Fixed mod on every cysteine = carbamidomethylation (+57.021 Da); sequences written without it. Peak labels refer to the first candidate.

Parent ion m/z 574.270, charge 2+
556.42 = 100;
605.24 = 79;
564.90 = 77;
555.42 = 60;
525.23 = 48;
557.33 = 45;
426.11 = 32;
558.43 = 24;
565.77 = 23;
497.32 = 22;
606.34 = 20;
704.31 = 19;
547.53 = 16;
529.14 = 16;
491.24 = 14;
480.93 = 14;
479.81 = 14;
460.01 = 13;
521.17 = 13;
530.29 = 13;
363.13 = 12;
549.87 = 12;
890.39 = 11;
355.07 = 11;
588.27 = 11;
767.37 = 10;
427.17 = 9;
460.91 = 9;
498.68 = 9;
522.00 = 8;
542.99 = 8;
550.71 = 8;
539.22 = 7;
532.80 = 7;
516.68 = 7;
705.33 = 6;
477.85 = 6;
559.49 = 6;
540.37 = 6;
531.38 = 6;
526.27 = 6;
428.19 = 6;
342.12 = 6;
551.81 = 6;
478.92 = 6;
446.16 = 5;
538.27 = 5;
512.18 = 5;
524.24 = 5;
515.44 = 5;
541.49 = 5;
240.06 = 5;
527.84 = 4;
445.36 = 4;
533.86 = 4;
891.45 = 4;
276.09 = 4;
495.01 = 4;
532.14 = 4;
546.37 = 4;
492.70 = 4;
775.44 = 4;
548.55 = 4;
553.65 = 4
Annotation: y2 +TR 276.09 | y3 +S 363.13 | y4 +Q 491.24 | y5 +N 605.24 | y6 +V 704.31 | y7 +A 775.44 | y8 +D 890.39 | y5-NH3 588.27 | b2-H2O 240.06 | b3-H2O 355.07 | b4-H2O 426.11 | b5-H2O 525.23 | b7-H2O 767.37 | precursor-H2O^2+ 564.90 | y5 iso1 606.34 | y6 iso1 705.33 | y8 iso1 891.45
Proposed peptide: EQDAVNQSTR
Estimated confidence: 99%
Other possibilities: none close
Chemical formula: C44H74N16O20
Backbone bonds with an ion: 7 of 9
Protein: Eukaryotic elongation factor 2 kinase (Eef2k, O08796)
Order taken from the database: E1-Q2, T9-R10

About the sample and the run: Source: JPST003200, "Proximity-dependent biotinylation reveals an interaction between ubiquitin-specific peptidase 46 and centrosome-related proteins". Taxon: Mus musculus. Streptavidin pull-down of biotinylated proteins, SDS-PAGE cut into 15 slices per lane, in-gel trypsin digestion; nanoLC C18 with LTQ-Orbitrap Velos Pro, top-12 data-dependent ion-trap CID, Mascot search. Conditions of this sample: strain: Neuro2a; material: cells; treatment: biotin; extract: streptavidin pull-down, SDS-PAGE gel slice, in-gel trypsin digest; method: nanoLC C18, LTQ-Orbitrap Velos Pro, data-dependent CID. The proteins had been digested by trypsin. The fragment scans are low resolution (about ±0.5 m/z).